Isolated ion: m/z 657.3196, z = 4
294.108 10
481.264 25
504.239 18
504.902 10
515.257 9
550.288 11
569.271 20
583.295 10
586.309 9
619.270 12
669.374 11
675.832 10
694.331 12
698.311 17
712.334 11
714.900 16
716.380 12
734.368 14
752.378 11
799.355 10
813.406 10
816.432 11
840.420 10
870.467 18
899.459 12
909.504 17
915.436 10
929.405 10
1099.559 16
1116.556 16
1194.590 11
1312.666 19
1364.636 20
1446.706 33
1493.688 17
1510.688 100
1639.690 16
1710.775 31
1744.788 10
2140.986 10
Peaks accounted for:
ion	m/z
y2 +M[+15.9949]Q	294.108
y4 +FK	569.271
y5 +E	698.311
y6 +T	799.355
y12	1510.688
y12(3+)	504.239
y14 +AE	1710.775
y15(2+) +F	929.405
b10	1116.556
y12-CH4SO	1446.706
y12-NH3	1493.688
b4-NH3	481.264
b7-NH3	752.378
b8-NH3	899.459
int. PLDKE	583.295
int. PSSFAE	619.270
int. PLDKEE	712.334
Possible identities:
1) QQKLPSSFAEPLDKEETEFKM[+15.9949]Q [90%]
PTMs: oxidation on M21 | Elemental formula: C115H180N28O40S | Theoretical neutral mass: 2625.2632 Da | Share of listed intensity explained: 55% | Protein: Microtubule-associated protein 2 (Map2, P15146) | Neutral mass: 2625.249 Da

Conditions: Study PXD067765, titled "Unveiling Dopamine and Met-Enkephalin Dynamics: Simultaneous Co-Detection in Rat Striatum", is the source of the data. Sample species: Rattus norvegicus. Conditions of this sample: material: striatal slice releasate; extract: C18 microbead capture. Which protease was used? None; the peptides were measured undigested. MS used: timsTOF Pro 2.